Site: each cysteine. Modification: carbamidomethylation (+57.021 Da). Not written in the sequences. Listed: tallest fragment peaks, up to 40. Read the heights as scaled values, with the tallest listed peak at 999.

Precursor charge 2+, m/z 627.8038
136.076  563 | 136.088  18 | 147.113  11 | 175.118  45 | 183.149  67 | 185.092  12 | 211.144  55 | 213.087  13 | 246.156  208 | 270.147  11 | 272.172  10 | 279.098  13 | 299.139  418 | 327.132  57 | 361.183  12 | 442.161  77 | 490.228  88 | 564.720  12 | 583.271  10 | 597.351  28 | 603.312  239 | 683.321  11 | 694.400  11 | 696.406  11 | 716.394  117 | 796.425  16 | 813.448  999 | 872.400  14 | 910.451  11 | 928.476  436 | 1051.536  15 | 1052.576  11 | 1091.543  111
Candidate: YYDPIIEDAR
Reliability: 0.99
Mods: none
Share of listed intensity explained: 95%
Cleavages seen: 9 of 9
Measured neutral mass: 1253.593 Da
Ions assigned: 813.448 is y7, 136.076 is imm. Y, 928.476 is y8, 299.139 is a2, 603.312 is y5, 246.156 is y2, 716.394 is y6, 1091.543 is y9, 490.228 is y4, 442.161 is b3, 183.149 is internal-PI-CO, 327.132 is b2, 211.144 is internal-PI, 175.118 is y1, 796.425 is y7-NH3, 213.087 is internal-DP, 279.098 is internal-YD, 185.092 is internal-DP-CO, 361.183 is y3

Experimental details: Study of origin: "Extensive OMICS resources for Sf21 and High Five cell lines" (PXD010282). The study's record names Spodoptera frugiperda and Trichoplusia ni. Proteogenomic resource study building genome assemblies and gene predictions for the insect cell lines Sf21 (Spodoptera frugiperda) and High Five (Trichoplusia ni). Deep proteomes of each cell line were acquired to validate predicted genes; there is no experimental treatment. Sample details: strain: High Five; material: cells; extract: tryptic peptides, high pH reversed-phase prefractionated; method: MaxQuant Andromeda peak list, HCD FTMS. Proteolysis was carried out with trypsin. Fragments with a clear isotope pattern were recalculated as singly charged ions.